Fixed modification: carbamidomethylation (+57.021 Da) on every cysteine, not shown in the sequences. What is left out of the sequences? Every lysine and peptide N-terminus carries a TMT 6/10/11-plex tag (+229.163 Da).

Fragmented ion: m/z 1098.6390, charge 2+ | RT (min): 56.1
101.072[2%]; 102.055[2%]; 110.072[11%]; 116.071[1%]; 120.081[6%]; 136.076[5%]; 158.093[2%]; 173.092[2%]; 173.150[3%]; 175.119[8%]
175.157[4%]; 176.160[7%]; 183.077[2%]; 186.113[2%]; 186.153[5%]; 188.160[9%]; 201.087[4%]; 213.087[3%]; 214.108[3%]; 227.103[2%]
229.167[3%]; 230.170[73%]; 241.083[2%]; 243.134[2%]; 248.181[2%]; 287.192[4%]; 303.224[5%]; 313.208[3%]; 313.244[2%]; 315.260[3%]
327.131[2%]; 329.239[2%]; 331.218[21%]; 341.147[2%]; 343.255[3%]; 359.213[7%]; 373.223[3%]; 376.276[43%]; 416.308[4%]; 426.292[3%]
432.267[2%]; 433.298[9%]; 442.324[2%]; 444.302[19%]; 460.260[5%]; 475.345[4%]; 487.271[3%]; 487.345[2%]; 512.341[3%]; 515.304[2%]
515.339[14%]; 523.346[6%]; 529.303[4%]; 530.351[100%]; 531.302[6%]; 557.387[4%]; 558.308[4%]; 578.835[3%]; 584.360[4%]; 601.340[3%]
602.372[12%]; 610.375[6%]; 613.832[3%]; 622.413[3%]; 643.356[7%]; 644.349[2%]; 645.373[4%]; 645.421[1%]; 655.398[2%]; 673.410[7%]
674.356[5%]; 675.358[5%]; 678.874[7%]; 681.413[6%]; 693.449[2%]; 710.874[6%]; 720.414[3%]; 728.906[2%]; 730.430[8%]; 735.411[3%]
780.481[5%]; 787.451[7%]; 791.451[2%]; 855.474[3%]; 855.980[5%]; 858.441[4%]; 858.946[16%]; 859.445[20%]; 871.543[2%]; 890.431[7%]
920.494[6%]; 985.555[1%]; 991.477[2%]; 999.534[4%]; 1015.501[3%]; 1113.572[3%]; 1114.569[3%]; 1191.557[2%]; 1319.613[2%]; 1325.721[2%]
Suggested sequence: TLASAGGPDNLVLLDPGK (99%)
PTMs: only the fixed ones | Molecular formula: C92[13C]8H168N22[15N]2O30 | Calculated monoisotopic mass: 2195.2567 Da | Cleavages seen: 14 of 17 | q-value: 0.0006 | From protein: Alpha-adducin (Add1, Q9QYC0) | Protein positions: 331-348 | Protein's organism: Mus musculus | Measured neutral mass: 2195.263 Da | Order taken from the database: P8-D9, L11-V12
Assigned peaks:
  376.276 y1 +K
  433.298 y2 +G
  530.351 y3 +P
  645.373 y4 +D
  871.543 y6 +LL
  331.218 b1 +T
  444.302 b2 +L
  515.339 b3 +A
  602.372 b4 +S
  673.410 b5 +A
  730.430 b6 +G
  787.451 b7 +G
  999.534 b9 +PD
  1113.572 b10 +N
  1325.721 b12 +LV
  512.341 y3-18
  426.292 b2-18
  584.360 b4-18
  655.398 b5-18
  303.224 a1
  416.308 a2
  487.345 a3
  213.087 internal PD
  327.131 internal PDN
  230.170 tag ion
  1114.569 b10 M+1

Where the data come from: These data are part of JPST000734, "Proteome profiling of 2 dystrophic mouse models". Biological source: Mus musculus. Sample details: strain: C57BL/6 background; material: tibialis anterior muscle; health: mixed: healthy and Duchenne muscular dystrophy models; time: 16 weeks of age; multiplexed genotypes: wild type, mdx, mdx52 (3 mice each); fraction: IEF fraction 24. Proteins were proteolysed with trypsin. The instrument was Q Exactive, and the fragmentation method was HCD.